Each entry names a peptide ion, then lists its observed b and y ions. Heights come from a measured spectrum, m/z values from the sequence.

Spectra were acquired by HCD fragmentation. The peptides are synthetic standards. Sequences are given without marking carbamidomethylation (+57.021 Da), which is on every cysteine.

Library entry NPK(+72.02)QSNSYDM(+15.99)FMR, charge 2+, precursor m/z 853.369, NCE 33
[175.119,52] <y1>;[212.103,13] <b2>;[306.159,25] <y2>;[412.219,100] <b3>;[453.228,21] <y3>;[540.278,15] <b4>;
[600.263,40] <y4>;[627.310,11] <b5>;[715.290,17] <y5>;[796.348,23] <y12(2+)>;[878.354,18] <y6>;[965.386,33] <y7>;
[1079.428,32] <y8>;[1166.460,99] <y9>;[1294.519,80] <y10>;[1494.635,18] <y11>

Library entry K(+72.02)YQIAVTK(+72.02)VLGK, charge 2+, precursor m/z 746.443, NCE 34
[147.113,18] <y1>;[204.134,29] <y2>;[317.218,32] <y3>;[364.187,70] <b2>;[416.287,28] <y4>;[492.245,97] <b3>;
[605.329,10] <b4>;[616.403,18] <y5>;[676.366,8] <b5>;[717.451,55] <y6>;[816.519,38] <y7>;[876.483,5] <b7>;
[887.556,100] <y8>;[1000.640,64] <y9>;[1128.699,50] <y10>;[1291.762,17] <y11>

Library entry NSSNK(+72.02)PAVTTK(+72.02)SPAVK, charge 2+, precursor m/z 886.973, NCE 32
[147.113,6] <y1>;[202.082,26] <b2>;[246.181,3] <y2>;[289.114,6] <b3>;[317.218,2] <y3>;[403.157,18] <b4>;
[414.271,20] <y4>;[501.303,17] <y5>;[585.840,5] <y11(2+)>;[603.273,42] <b5>;[685.898,5] <y12(2+)>;[701.419,7] <y6>;
[742.920,1] <y13(2+)>;[771.363,1] <b7>;[802.467,7] <y7>;[829.952,1] <y15(2+)>;[870.432,6] <b8>;[903.515,27] <y8>;
[971.479,2] <b9>;[1002.583,9] <y9>;[1073.620,7] <y10>;[1170.673,100] <y11>;[1359.675,1] <b12>;[1370.789,4] <y12>;
[1484.832,3] <y13>;[1571.864,1] <y14>

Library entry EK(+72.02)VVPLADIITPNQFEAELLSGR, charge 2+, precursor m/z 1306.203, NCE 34
[175.119,5] <y1>;[232.140,7] <y2>;[319.172,12] <y3>;[330.166,86] <b2>;[429.234,92] <b3>;[432.257,9] <y4>;
[528.303,17] <b4>;[545.341,16] <y5>;[625.356,2] <b5>;[626.363,1] <b11(2+)>;[674.383,5] <y6>;[680.846,2] <y12(2+)>;
[738.440,1] <b6>;[745.420,17] <y7>;[809.477,3] <b7>;[874.463,6] <y8>;[924.504,2] <b8>;[1021.531,8] <y9>;
[1037.588,4] <b9>;[1149.590,3] <y10>;[1263.633,3] <y11>;[1360.686,100] <y12>;[1461.733,57] <y13>;[1574.817,38] <y14>;
[1687.901,18] <y15>;[1802.928,12] <y16>;[1873.965,8] <y17>;[1987.049,3] <y18>

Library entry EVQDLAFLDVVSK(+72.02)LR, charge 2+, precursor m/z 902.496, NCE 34
[175.119,22] <y1>;[229.118,12] <b2>;[288.203,8] <y2>;[357.177,20] <b3>;[472.204,15] <b4>;[488.319,7] <y3>;
[575.351,21] <y4>;[585.288,4] <b5>;[656.325,7] <b6>;[674.420,18] <y5>;[773.488,40] <y6>;[803.393,2] <b7>;
[888.515,60] <y7>;[1001.599,54] <y8>;[1148.667,100] <y9>;[1219.704,91] <y10>;[1332.789,19] <y11>;[1447.816,25] <y12>;
[1575.874,6] <y13>

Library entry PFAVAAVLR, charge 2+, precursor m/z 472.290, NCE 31
[175.119,32] <y1>;[245.128,44] <b2>;[288.203,4] <y2>;[316.166,46] <b3>;[350.229,1] <y7(2+)>;[415.234,7] <b4>;
[423.763,2] <y8(2+)>;[458.309,8] <y4>;[486.271,2] <b5>;[529.346,59] <y5>;[557.308,1] <b6>;[628.414,39] <y6>;
[699.451,100] <y7>;[846.520,61] <y8>